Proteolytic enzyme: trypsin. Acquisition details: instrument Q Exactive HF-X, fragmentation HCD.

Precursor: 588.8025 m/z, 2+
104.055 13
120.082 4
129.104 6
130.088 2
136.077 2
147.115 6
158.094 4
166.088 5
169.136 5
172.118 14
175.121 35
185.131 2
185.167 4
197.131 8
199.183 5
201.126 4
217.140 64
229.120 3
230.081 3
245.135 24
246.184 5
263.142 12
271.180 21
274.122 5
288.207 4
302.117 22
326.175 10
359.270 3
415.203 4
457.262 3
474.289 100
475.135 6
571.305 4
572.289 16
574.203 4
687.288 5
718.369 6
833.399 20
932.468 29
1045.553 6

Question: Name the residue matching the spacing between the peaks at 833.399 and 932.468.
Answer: Observed difference: 99.069. Matching residue: valine (V). Residue mass: 99.068.

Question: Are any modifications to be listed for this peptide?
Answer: No, none.

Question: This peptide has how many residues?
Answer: Peptide length = 10 residues.

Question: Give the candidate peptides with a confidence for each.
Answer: MLVDEDDIVK
P(correct): 99%

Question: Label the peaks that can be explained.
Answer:
104.055  imm. M
129.104  y1-H2O
130.088  y1-NH3
147.115  y1
201.126  int. DI-CO
217.140  a2
229.120  int. DI
245.135  b2
246.184  y2
359.270  y3
475.135  int. DEDD
718.369  y6
833.399  y7
932.468  y8
1045.553  y9